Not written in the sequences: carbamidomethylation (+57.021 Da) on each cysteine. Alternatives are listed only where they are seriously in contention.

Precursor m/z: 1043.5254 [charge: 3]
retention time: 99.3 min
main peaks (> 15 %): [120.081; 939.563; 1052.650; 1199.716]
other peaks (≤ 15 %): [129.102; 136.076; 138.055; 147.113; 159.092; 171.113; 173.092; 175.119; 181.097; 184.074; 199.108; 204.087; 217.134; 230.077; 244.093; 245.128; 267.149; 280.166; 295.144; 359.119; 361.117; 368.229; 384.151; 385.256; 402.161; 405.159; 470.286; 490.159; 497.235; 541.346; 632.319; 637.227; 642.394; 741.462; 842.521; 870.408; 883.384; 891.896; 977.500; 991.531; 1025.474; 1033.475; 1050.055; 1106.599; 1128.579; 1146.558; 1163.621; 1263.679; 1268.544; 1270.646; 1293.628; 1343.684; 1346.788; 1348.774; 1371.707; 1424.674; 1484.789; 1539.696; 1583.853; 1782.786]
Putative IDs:
1) ADNTIFAHYIFMDNEFFLPTVTGVPLR (confidence 99%)
Monoisotopic mass: 3127.5477 Da | Share of listed intensity explained: 75% | Bond coverage: 16 of 26 | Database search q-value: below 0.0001
Peak labels: 120.081 Imm-F, 136.076 Imm-Y, 171.113 int PT-CO, 175.119 y1, 181.097 int PT-H2O, 199.108 int PT, 230.077 int DN, 244.093 int NE, 267.149 int FF-CO, 295.144 int FF, 359.119 int DNE, 361.117 int MDN, 368.229 y3-NH3, 384.151 b4-H2O, 385.256 y3, 402.161 b4, 470.286 y9(2+), 490.159 int MDNE, 497.235 b5-H2O, 541.346 y5, 642.394 y6, 741.462 y7, 870.408 b8, 883.384 b15-NH3(2+), 891.896 b15(2+), 939.563 y9, 1033.475 b9, 1052.650 y10, 1146.558 b10, 1199.716 y11, 1293.628 b11, 1346.788 y12, 1424.674 b12, 1539.696 b13, 1782.786 b15

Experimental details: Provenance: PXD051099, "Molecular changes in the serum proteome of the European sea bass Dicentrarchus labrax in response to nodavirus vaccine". The biological source of the sample is Dicentrarchus labrax. The proteins had been digested by trypsin. Data acquired on Orbitrap Exploris 480.